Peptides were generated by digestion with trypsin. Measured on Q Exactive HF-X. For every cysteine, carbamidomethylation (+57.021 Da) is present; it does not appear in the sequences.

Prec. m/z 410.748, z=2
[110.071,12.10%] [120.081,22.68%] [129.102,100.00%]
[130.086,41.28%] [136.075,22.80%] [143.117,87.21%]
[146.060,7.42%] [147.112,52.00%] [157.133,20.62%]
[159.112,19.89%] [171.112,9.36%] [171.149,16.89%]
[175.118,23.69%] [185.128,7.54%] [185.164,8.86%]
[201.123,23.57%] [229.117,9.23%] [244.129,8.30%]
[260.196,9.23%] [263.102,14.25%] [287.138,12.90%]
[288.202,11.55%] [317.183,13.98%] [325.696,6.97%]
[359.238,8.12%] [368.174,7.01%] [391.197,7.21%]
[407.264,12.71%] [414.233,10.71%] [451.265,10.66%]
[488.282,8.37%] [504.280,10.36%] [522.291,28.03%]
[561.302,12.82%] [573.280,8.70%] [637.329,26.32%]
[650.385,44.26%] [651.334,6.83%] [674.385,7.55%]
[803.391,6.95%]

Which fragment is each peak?
147.112 y1; 260.196 y2; 407.264 y3; 522.291 y4; 650.385 y5; 325.696 y5++; 171.112 b2; 414.233 b4; 561.302 b5; 674.385 b6; 129.102 y1-H2O; 130.086 y1-NH3; 504.280 y4-H2O; 317.183 y5-NH3++; 143.117 a2; 244.129 internal-KD; 263.102 internal-DF; 391.197 internal-KDF; 120.081 imm F

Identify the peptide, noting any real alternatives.
GLKDFLK [secure]

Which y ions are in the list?
y1, y2, y3, y4 and y5.

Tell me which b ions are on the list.
b2, b4, b5 and b6.

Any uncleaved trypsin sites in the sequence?
1, after K3.